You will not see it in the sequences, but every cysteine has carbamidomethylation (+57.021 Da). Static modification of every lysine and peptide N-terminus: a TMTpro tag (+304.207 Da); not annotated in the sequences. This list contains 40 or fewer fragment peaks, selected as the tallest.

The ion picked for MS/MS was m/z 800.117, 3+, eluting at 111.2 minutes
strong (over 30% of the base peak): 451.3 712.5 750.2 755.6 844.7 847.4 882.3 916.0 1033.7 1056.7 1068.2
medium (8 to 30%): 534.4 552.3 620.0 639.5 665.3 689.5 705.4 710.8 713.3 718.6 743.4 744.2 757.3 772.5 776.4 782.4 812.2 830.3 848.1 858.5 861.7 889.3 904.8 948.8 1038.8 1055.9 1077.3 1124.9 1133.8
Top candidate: TPCHLLVLSLALADSGISLN
Probability: 90%
PTMs: only the fixed ones | Theoretical neutral mass: 2397.3262 Da | Matched intensity: 38% | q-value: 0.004 | Organism: Homo sapiens | Precursor neutral mass: 2397.329 Da | Residues whose order the peaks leave open: T1-L8, S9-A11, D14-I17
What each peak is:
- y7, 705.4
- y8, 776.4
- y9, 889.3
- b8(2+), 620.0
- b11(2+), 755.6
- b12(2+), 812.2
- b13(2+), 847.4
- b17(2+), 1033.7
- b18(2+), 1077.3
- b19(2+), 1133.8
- b4-18, 782.4
- b18-18(2+), 1068.2
- b19-18(2+), 1124.9
- y18(2+) or b15(2+), 948.8

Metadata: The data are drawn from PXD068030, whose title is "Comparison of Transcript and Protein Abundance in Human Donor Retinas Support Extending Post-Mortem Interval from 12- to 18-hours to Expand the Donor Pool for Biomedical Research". Species of origin: Homo sapiens. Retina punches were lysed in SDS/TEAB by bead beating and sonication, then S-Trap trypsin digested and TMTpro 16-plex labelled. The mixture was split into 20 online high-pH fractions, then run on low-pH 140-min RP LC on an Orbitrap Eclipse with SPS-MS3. Sample details: material: retina (macular punch inferior to fovea); mixed in multiplex: post-mortem interval 12 h and 18 h, 7 donors; fraction: high pH fraction 35% acetonitrile. enzyme=trypsin. Precursors were fragmented using CID; instrument: Orbitrap Eclipse. Fragments were measured at unit resolution, so match them within 0.5 m/z.